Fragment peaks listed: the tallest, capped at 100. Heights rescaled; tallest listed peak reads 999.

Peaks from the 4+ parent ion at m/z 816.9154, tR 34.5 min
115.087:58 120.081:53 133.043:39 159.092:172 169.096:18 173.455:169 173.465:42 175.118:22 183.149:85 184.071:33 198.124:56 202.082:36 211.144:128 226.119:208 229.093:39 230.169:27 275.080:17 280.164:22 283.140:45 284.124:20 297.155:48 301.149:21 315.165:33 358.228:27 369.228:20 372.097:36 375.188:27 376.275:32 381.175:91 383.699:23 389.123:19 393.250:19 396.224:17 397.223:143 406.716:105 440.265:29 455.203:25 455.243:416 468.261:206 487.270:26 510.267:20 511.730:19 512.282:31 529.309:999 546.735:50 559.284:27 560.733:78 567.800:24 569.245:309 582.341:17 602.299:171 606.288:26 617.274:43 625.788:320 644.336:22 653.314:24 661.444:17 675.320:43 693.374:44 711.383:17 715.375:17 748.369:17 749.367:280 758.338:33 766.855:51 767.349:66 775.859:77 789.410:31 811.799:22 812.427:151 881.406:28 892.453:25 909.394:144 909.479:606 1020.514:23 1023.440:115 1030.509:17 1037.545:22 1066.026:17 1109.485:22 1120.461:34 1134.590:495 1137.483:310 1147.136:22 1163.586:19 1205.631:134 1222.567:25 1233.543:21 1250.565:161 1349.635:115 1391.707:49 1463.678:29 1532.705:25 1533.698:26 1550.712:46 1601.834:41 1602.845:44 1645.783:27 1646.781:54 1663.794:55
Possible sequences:
1) (+229.16)-QEDFC(+57.02)NNLVNSLPLWAPQPPADPGSLR, near certain, 99%
Formula: C142[13C]4H223N38[15N]O44S; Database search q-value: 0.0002; Precursor neutral mass: 3263.632 Da
Interpreted peaks: [(529.309, "y_5"), (909.479, "y_9"), (1134.590, "y_11"), (455.243, "y_9(2+)"), (1137.483, "b_7"), (749.367, "b_4"), (226.119, "int(PQ)"), (468.261, "int(PLWA)"), (159.092, "imm. W"), (602.299, "b_3"), (1250.565, "b_8"), (812.427, "y_8"), (909.394, "b_5"), (397.223, "int(PLW)"), (1205.631, "y_12"), (211.144, "int(LP)"), (1023.440, "b_6"), (1349.635, "b_9"), (406.716, "y_8(2+)"), (381.175, "int(PPAD)"), (183.149, "int(LP-CO)"), (198.124, "int(PQ-CO)"), (1663.794, "b_12"), (1646.781, "b_12-NH3"), (120.081, "imm. F"), (1391.707, "y_13"), (297.155, "int(APQ)"), (1550.712, "b_11"), (283.140, "int(VNS-H2O)"), (693.374, "int(PLWAPQ)"), (1602.845, "y_15 13C"), (1601.834, "y_15"), (229.093, "int(NN)"), (133.043, "imm. C(cam)"), (202.082, "int(NS)"), (1120.461, "b_7-NH3"), (184.071, "int(NS-H2O)"), (315.165, "int(NSL)"), (512.282, "y_5-NH3"), (1463.678, "b_10"), (881.406, "a_5"), (1645.783, "b_12-H2O"), (358.228, "b_1"), (559.284, "y_11-NH3(2+)"), (230.169, "cleaved tag"), (1533.698, "b_11-H2O 13C"), (487.270, "b_2"), (606.288, "int(PQPPAD)"), (892.453, "y_9-NH3"), (1532.705, "b_11-H2O"), (1222.567, "a_8"), (567.800, "y_11(2+)"), (1020.514, "y_10-NH3"), (175.118, "y_1"), (644.336, "y_6"), (1037.545, "y_10"), (1109.485, "a_7"), (301.149, "int(VNS)"), (1233.543, "b_8-NH3"), (510.267, "y_10-H2O(2+)"), (284.124, "int(PAD)"), (389.123, "int(C(+57.02)NN)"), (169.096, "int(AP)"), (715.375, "y_7"), (275.080, "int(C(+57.02)N)")]

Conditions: Material from Homo sapiens was analysed. Sample conditions: material: sperm from semen; clinical group: normal. Digestion enzyme: trypsin. Note that the data were acquired on Orbitrap Fusion with HCD fragmentation.